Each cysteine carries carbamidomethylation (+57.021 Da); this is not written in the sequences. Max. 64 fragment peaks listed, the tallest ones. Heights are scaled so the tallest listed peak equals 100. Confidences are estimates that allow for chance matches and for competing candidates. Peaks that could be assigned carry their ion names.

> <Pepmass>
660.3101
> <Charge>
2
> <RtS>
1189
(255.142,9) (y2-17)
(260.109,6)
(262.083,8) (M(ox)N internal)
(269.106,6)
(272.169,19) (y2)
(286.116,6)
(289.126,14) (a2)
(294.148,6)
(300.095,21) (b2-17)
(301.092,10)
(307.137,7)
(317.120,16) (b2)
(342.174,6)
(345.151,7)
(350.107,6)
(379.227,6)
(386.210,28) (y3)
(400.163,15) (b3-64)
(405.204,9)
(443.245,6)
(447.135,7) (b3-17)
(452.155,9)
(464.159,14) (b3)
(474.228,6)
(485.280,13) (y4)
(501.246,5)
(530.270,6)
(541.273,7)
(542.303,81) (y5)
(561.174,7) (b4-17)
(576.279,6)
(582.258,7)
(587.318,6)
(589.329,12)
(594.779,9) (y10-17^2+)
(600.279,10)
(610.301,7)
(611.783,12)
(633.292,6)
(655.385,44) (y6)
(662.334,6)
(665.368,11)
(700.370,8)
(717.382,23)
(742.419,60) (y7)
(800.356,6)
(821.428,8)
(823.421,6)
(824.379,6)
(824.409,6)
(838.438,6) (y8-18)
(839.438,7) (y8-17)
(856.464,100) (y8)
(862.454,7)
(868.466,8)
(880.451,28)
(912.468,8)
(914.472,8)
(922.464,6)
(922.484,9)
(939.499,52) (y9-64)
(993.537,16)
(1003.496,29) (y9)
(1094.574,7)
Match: NW(ox)M(ox)NSLGVNPR
Est. probability: 0.75

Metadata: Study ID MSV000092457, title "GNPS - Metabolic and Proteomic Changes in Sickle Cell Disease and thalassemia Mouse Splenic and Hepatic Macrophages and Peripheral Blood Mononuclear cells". The sample derives from Mus musculus. Sample conditions: material: spleen macrophages; health: beta-thalassemia; genotype: Hbbth3/+ (heterozygous beta1/beta2 globin deletion). For digestion, trypsin was used. Instrument: timsTOF Pro 2.